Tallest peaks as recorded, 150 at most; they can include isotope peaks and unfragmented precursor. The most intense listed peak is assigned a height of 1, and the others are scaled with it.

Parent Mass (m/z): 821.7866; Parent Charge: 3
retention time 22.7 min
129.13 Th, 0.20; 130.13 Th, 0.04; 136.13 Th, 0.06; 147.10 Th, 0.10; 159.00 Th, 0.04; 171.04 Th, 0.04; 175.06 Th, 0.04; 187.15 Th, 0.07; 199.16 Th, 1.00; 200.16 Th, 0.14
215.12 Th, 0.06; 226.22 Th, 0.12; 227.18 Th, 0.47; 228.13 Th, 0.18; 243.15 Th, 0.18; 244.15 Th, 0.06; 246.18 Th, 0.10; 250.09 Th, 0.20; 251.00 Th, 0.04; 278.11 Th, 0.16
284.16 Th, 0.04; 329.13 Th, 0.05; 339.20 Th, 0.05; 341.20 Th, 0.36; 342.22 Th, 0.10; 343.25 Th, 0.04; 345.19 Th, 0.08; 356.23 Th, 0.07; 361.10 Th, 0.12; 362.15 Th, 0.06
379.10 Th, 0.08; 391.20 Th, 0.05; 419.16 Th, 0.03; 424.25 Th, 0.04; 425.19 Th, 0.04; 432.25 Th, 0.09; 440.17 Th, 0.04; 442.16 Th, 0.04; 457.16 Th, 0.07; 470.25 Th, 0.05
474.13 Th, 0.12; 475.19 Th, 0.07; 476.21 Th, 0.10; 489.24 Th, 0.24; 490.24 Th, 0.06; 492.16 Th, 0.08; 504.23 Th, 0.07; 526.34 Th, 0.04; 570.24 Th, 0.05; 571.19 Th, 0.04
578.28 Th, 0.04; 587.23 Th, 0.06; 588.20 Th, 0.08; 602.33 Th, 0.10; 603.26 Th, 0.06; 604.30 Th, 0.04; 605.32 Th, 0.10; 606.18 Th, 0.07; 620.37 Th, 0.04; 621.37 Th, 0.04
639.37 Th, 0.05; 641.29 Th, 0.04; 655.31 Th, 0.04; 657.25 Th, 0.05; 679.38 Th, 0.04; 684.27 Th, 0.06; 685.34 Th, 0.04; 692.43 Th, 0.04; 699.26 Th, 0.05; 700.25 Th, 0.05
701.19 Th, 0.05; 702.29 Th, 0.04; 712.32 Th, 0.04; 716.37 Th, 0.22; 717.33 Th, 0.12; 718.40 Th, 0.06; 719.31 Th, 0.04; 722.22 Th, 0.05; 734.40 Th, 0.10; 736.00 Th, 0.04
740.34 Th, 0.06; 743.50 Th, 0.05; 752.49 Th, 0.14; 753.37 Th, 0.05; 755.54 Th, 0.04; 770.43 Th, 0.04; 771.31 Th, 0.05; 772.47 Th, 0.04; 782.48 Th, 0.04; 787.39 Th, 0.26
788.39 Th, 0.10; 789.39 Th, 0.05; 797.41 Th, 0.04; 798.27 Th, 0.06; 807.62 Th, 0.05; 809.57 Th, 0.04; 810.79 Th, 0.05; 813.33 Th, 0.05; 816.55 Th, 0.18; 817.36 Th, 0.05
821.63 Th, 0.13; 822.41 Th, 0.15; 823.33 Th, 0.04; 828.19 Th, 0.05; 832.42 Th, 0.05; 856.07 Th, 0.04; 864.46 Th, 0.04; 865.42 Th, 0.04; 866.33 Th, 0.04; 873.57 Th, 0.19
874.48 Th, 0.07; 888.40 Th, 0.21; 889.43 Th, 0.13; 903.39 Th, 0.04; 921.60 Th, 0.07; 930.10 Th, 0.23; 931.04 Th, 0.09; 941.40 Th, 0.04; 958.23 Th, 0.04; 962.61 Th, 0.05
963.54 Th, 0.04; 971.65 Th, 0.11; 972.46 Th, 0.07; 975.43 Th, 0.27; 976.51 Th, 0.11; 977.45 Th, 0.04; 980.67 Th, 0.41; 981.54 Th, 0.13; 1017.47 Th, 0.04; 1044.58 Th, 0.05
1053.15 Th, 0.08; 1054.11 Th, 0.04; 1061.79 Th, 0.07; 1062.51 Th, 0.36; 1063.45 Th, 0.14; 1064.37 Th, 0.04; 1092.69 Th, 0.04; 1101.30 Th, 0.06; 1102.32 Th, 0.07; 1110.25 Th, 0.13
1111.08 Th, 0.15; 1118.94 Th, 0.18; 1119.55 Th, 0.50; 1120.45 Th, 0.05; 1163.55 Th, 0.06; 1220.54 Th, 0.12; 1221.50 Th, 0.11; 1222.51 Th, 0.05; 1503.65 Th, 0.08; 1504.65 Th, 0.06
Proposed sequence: LINYTLNKPSVGTSSTANIGSVVK [99%]
Modifications: none
Formula: C108H183N29O36
Matched intensity: 51%
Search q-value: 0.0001
Neutral mass: 2462.338 Da
Annotation: y1 at 147.10, y2 at 246.18, y3 at 345.19, y4 at 432.25, y5 at 489.24, y6 at 602.33, y7 at 716.37, y8 at 787.39, y9 at 888.40, y10 at 975.43, y11 at 1062.51, y12 at 1163.55, y13 at 1220.54, y16 at 1503.65, y16++ at 752.49, y17++ at 816.55, y18++ at 873.57, y19++ at 930.10, y20++ at 980.67, y22++ at 1119.55, b2 at 227.18, b3 at 341.20, b4 at 504.23, b5 at 605.32, b7 at 832.42, y1-H2O at 129.13, y20-H2O++ at 971.65, b5-H2O at 587.23, b5-NH3 at 588.20, a2 at 199.16, a4 at 476.21, y5 isotope at 490.24, y7 isotope at 717.33, y9 isotope at 889.43, y10 isotope at 976.51, y11 isotope at 1063.45, y13 isotope at 1221.50, y16 isotope at 1504.65

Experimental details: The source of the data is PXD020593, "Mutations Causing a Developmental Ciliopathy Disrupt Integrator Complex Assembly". Species in the dataset: Drosophila melanogaster and Homo sapiens. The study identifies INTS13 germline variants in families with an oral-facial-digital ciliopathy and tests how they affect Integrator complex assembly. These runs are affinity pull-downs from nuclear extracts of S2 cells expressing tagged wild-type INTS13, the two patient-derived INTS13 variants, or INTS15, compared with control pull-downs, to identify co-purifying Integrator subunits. Experimental condition: strain: S2. Cleaved with trypsin. MS instrument: Orbitrap Fusion. Fragment masses are of low resolution, good to about 0.5 m/z.